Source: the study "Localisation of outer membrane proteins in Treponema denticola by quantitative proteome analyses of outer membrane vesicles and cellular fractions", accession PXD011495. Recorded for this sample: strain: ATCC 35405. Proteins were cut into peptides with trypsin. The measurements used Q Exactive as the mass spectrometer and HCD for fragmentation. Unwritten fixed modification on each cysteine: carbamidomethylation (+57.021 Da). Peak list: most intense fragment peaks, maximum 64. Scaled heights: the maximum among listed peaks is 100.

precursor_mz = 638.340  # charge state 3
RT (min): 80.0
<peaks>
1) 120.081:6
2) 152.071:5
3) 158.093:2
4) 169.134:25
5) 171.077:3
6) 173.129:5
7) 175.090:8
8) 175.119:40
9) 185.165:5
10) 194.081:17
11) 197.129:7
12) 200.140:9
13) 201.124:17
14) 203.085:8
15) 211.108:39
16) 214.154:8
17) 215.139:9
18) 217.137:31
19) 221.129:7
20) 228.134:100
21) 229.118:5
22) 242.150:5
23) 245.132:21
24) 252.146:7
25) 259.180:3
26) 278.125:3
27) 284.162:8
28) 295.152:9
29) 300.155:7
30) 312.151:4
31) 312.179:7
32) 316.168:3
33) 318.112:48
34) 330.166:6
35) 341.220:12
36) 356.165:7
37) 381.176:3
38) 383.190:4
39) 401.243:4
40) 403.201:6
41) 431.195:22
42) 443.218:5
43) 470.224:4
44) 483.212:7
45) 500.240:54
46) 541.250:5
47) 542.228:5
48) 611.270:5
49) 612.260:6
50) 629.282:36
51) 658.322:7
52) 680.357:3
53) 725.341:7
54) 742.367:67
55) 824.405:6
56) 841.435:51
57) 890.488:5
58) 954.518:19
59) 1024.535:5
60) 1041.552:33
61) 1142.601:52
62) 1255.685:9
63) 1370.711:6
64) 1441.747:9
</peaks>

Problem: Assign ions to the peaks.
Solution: y1-NH3 (158.09), internal SL-CO (173.13), internal MA-CO (175.09), y1 (175.12), internal IT-H2O (197.13), a2 (200.14), internal SL (201.12), internal MA (203.09), b2-NH3 (211.11), internal QI-CO (214.15), internal IT (215.14), internal IM-CO (217.14), b2 (228.13), internal DI (229.12), internal QI (242.15), internal IM (245.13), y2-NH3 (295.15), internal ADI (300.16), y2 (312.18), internal IMA (316.17), internal MAD (318.11), internal DIT (330.17), b3 (341.22), internal TSLV (401.24), internal IMAD (431.20), y3 (443.22), y4-NH3 (483.21), y4 (500.24), y5-H2O (611.27), y5-NH3 (612.26), y5 (629.28), b6 (658.32), y6-NH3 (725.34), y6 (742.37), y7-NH3 (824.41), y7 (841.44), y8 (954.52), y9-NH3 (1024.54), y9 (1041.55), y10 (1142.60), y11 (1255.69), y12 (1370.71), y13 (1441.75)

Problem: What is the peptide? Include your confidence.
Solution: VQIMADITSLVIEGMHR [very strong, 99%]

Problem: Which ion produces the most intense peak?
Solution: m/z: 228.134 | Ion: b2 | Description: the first 2 residues (VQ), charge 1+

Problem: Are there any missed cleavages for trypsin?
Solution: No, none.